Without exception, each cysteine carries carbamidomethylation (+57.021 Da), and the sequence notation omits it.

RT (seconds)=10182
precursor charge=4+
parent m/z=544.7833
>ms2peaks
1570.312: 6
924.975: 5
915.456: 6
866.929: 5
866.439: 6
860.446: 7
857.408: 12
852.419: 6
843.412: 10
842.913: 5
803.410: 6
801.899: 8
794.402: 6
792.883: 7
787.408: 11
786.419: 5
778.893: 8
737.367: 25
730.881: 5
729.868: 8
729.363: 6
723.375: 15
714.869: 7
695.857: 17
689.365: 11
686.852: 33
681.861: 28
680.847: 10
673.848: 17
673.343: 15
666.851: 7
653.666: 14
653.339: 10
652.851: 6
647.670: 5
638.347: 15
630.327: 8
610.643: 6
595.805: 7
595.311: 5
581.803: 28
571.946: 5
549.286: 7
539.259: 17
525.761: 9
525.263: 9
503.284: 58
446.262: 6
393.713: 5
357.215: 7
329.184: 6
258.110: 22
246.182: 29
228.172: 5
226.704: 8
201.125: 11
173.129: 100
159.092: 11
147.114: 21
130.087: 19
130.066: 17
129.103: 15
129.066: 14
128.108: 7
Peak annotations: no assignments
Sequence: no confident match

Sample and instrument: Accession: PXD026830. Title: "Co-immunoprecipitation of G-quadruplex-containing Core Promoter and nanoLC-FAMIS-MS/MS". Sample from Homo sapiens. Conditions of this sample: strain: HEK293T; material: nuclear extract; extract: pull-down with biotinylated G4-containing core promoter DNA; treatment: vehicle (DMSO). The protein sample was treated with trypsin for digestion. Instrument and fragmentation method: Orbitrap Exploris 480, HCD.